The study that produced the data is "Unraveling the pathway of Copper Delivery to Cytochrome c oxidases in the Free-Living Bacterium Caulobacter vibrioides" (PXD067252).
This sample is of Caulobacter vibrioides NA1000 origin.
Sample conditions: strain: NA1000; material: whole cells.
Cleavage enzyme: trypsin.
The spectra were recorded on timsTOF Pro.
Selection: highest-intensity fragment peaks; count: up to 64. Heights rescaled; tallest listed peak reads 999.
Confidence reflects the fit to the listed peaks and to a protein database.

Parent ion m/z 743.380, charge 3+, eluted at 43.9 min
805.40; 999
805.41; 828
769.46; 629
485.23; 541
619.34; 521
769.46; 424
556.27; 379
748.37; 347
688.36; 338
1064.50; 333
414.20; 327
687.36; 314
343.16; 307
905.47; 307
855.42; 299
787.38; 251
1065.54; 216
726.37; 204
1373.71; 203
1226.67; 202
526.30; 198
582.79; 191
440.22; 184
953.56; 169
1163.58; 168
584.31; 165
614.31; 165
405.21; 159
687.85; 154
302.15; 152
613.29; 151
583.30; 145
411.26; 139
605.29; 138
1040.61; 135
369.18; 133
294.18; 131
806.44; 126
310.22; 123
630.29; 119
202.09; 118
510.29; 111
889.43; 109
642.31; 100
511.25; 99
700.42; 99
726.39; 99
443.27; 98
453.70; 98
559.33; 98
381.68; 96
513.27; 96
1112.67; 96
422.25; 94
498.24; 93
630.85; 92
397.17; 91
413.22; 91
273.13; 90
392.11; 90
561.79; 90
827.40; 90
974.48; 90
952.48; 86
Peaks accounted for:
405.21 y3
619.34 y5
748.37 y6
805.40 y7
1064.50 y9
1163.58 y10
1373.71 y12
687.36 y12++
343.16 b4
414.20 b5
485.23 b6
556.27 b7
613.29 b8
726.37 b9
855.42 b10
952.48 b11
1065.54 b12
787.38 y7-H2O
Putative peptide: AEAAAAAGLEPIVC(cam)VGETLETR, probability 99%
PTMs: carbamidomethylation on C14
Chemical formula: C94H158N26O34S
Intensity explained: 44%
Cleavages seen: 14 of 21
Protein match: Triosephosphate isomerase (tpiA, Q9A733)
Position in protein: 119-140
Residues the ladder does not order: A1-A4, C14-V15, T18-L19, E20-R22